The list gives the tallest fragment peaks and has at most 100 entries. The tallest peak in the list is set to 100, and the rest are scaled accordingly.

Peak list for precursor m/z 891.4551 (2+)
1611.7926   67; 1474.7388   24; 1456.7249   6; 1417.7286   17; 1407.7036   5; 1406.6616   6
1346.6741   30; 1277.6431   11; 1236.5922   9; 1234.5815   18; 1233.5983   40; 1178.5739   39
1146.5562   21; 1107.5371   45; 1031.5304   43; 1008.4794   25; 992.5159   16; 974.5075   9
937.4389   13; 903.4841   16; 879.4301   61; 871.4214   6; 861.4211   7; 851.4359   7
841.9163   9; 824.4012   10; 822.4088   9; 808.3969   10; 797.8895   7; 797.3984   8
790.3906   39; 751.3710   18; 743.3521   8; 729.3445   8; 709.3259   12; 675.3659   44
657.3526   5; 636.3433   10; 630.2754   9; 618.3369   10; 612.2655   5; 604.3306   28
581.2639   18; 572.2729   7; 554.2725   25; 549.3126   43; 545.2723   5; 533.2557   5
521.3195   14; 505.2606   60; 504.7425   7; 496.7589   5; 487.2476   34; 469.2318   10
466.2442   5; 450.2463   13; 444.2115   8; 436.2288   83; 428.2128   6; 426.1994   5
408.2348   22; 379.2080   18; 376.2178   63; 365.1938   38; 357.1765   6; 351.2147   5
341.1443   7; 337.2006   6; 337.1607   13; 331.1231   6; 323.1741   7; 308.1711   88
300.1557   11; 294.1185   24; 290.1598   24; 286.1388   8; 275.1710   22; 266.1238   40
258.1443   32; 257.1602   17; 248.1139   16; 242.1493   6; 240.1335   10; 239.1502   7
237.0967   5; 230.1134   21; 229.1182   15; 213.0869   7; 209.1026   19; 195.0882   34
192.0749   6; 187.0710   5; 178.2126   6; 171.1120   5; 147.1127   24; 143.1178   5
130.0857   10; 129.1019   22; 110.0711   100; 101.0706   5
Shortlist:
* VAHGALSDGAIDAVETQK [tentative]
* VAHGALSDGALDAVETQK [speculative]
I/L variants: identical fragment masses.
Neutral mass: 1780.896 Da
Explained peaks for the first candidate:
147.1127,y1 +K
275.1710,y2 +Q
376.2178,y3 +T
505.2606,y4 +E
604.3306,y5 +V
675.3659,y6 +A
790.3906,y7 +D
903.4841,y8 +I
974.5075,y9 +A
1031.5304,y10 +G
1146.5562,y11 +D
1233.5983,y12 +S
1346.6741,y13 +L
1417.7286,y14 +A
1474.7388,y15 +G
1611.7926,y16 +H
841.9163,y17++ +A
171.1120,b2 +VA
308.1711,b3 +H
365.1938,b4 +G
436.2288,b5 +A
549.3126,b6 +L
636.3433,b7 +S
751.3710,b8 +D
808.3969,b9 +G
879.4301,b10 +A
992.5159,b11 +I
496.7589,b11++
1107.5371,b12 +D
554.2725,b12++
1178.5739,b13 +A
1277.6431,b14 +V
129.1019,y1-H2O
130.0857,y1-NH3
257.1602,y2-H2O
258.1443,y2-NH3
487.2476,y4-H2O
657.3526,y6-H2O
1456.7249,y15-H2O
797.3984,y16-H2O++
797.8895,y16-NH3++
290.1598,b3-H2O
618.3369,b7-H2O
861.4211,b10-H2O
545.2723,b12-H2O++
143.1178,a2
408.2348,a5
521.3195,a6
851.4359,a10
187.0710,DA internal
195.0882,HG internal
209.1026,AH internal
229.1182,ID internal
230.1134,TQ internal
242.1493,GAL internal
266.1238,AHG internal
286.1388,DAV internal
300.1557,AID internal
331.1231,SDGA internal
337.1607,AHGA internal
357.1765,DGAI internal
379.2080,HGAL internal
101.0706,Imm-Q
110.0711,Imm-H

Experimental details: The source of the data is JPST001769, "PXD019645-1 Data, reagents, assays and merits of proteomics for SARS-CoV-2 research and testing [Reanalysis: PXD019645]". For digestion, trypsin was used. The data come from Orbitrap Fusion Lumos.